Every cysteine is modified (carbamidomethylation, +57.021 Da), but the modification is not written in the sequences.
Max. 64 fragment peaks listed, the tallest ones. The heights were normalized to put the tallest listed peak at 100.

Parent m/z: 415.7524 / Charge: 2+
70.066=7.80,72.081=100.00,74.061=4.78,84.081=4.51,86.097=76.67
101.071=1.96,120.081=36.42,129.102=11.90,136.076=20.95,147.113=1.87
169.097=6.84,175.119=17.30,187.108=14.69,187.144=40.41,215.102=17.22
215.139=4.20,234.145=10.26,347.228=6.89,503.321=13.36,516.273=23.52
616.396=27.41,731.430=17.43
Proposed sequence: VDLGVLSK - 99%
Modified residues: none; Monoisotopic mass: 829.4909 Da; Explained intensity: 66%; Cleavages seen: 6 of 7; Order not shown by the fragments: G4-V5
Peak identities:
m/z 147.113: y1
m/z 234.145: y2
m/z 347.228: y3
m/z 503.321: y5
m/z 616.396: y6
m/z 731.430: y7
m/z 215.102: b2
m/z 129.102: y1-H2O
m/z 215.139: y4-NH3²⁺
m/z 187.108: a2
m/z 72.081: imm V
m/z 84.081: imm K-NH3
m/z 86.097: imm L/I

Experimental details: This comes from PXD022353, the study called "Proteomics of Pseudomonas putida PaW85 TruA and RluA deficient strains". Taxon: Pseudomonas putida KT2440. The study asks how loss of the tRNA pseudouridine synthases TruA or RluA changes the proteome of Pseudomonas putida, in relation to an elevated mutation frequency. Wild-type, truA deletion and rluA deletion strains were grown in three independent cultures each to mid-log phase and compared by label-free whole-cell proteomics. Sample conditions: strain: PaW85 (KT2440 isogenic); material: whole cells; genotype: truA deletion; medium: M9 glucose + casamino acids; time: mid-log phase. enzyme=trypsin. Instrument = LTQ Orbitrap XL.